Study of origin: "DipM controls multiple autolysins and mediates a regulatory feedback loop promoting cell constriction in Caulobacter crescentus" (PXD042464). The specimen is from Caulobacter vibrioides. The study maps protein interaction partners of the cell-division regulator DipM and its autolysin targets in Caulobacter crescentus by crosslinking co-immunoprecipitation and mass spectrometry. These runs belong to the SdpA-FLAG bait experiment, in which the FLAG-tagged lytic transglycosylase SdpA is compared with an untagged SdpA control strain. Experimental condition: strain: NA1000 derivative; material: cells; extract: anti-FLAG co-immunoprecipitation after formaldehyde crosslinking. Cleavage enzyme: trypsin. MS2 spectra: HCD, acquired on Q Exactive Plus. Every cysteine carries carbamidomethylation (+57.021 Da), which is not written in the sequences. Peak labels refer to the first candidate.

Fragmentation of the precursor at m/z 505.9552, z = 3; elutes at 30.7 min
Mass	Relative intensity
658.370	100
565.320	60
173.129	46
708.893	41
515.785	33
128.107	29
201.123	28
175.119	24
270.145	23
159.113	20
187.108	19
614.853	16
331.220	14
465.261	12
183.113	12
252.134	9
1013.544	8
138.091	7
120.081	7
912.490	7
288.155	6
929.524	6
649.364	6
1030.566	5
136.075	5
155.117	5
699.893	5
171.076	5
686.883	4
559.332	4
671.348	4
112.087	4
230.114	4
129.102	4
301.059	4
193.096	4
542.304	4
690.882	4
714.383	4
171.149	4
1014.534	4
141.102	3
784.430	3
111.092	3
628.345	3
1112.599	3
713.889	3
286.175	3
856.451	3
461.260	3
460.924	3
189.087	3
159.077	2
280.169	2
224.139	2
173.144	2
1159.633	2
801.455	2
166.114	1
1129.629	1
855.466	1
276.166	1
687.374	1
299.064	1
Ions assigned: 175.119 -> y1 +R, 331.220 -> y2 +R, 166.114 -> y2 2+, 559.332 -> y4 +VE, 280.169 -> y4 2+, 801.455 -> y6 +LE, 929.524 -> y8 +GA, 465.261 -> y8 2+, 1030.566 -> y9 +T, 515.785 -> y9 2+, 1129.629 -> y10 +V, 565.320 -> y10 2+, 614.853 -> y11 2+ +V, 658.370 -> y12 2+ +S, 708.893 -> y13 2+ +T, 201.123 -> b2 +VT, 288.155 -> b3 +S, 542.304 -> y4-NH3, 671.348 -> y5-NH3, 784.430 -> y6-NH3, 855.466 -> y7-NH3, 912.490 -> y8-NH3, 1013.544 -> y9-NH3, 1112.599 -> y10-NH3, 649.364 -> y12-H2O 2+, 699.893 -> y13-H2O 2+, 183.113 -> b2-H2O, 270.145 -> b3-H2O, 173.129 -> a2, 159.077 -> internal TG, 159.113 -> internal SV-CO, 171.076 -> internal TS-H2O, 187.108 -> internal SV, 189.087 -> internal TS, 230.114 -> internal TGA, 286.175 -> internal SVV, 112.087 -> immonium R-NH3
Best hit: VTSVVTGALEVERR (99%)
Modified residues: none; Formula: C64H114N20O22; Calculated monoisotopic mass: 1514.8417 Da; Matched intensity: 81%; Cleavages seen: 10 of 13; Protein match: Isoleucine--tRNA ligase (ileS, Q9AAA5); Protein positions: 852-865; Precursor neutral mass: 1514.844 Da; Order taken from the database: G7-A8, L9-E10, V11-E12